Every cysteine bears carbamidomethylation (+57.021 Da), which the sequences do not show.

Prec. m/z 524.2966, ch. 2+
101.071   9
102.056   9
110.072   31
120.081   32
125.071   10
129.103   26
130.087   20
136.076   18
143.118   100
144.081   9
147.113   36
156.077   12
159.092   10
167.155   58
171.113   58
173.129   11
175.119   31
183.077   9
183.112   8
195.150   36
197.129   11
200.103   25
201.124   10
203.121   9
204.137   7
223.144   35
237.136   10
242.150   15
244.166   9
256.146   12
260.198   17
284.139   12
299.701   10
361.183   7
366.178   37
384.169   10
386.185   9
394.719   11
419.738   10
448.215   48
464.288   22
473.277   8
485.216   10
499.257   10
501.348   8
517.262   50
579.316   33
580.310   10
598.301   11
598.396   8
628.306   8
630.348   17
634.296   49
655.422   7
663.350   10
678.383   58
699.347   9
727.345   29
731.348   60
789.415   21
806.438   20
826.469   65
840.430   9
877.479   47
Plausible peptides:
1. GLAQVN[Deamidated]GFLK	0.99
Modified residues: deamidation on N6
Formula: C48H78N12O14
Share of listed intensity explained: 36%
Backbone bonds with an ion: 7 of 9
Measured neutral mass: 1046.579 Da
Order not shown by the fragments: G1-L2, G7-F8
Fragment annotation:
immonium Q	101.071
immonium F	120.081
y1-H2O+	129.103
y1-NH3+	130.087
a2+	143.118
y1+	147.113
b2+	171.113
b3+	242.150
y2+	260.198
y4+	464.288
y5+	579.316
y6+	678.383
y7-NH3+	789.415
y7+	806.438
y8+	877.479

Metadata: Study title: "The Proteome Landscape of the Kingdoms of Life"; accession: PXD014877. The sample: organism: Gallus gallus; fraction: high-pH fraction 7. Proteins were subjected to digestion with trypsin. Acquisition: HCD on Q Exactive.